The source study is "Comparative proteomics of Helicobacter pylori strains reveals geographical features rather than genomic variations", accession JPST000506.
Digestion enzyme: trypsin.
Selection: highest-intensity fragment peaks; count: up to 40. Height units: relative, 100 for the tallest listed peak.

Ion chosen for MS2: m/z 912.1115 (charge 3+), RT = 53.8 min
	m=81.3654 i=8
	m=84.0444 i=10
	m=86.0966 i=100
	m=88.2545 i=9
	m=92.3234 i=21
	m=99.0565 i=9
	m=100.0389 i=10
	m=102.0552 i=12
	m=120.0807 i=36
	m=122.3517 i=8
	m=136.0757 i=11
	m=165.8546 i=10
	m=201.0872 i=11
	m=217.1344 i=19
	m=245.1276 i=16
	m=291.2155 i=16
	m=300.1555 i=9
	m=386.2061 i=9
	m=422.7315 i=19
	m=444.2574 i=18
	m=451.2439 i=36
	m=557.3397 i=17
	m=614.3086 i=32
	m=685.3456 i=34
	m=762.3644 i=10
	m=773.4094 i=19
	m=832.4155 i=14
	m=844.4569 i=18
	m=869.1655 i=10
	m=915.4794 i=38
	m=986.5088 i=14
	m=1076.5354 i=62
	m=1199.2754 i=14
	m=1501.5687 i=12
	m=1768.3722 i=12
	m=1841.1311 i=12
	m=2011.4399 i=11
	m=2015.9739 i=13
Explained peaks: 84.04 -> imm(E-H2O), 86.10 -> imm(L/I), 102.06 -> imm(E), 120.08 -> imm(F), 136.08 -> imm(Y), 201.09 -> internal EA, 217.13 -> internal PF-CO, 245.13 -> internal PF, 291.22 -> y1, 300.16 -> internal DIA, 444.26 -> b3, 451.24 -> y2, 557.34 -> b4, 614.31 -> y3, 685.35 -> y4, 773.41 -> b6, 832.42 -> y5, 844.46 -> b7, 915.48 -> b8, 1076.54 -> y7
Suggested sequence: (itraq4)-EGLLSEAAAEEDIADPFFAYC(cam)K(itraq4) (high, 99%)
Modified residues: an iTRAQ 4-plex tag on the N-terminus, carbamidomethylation on C21 and an iTRAQ 4-plex tag on K22
Theoretical neutral mass: 2733.3087 Da
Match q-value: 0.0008
Measured neutral mass: 2733.313 Da
Residues the ladder does not order: E1-L3, S5-E6, A9-D15, P16-F17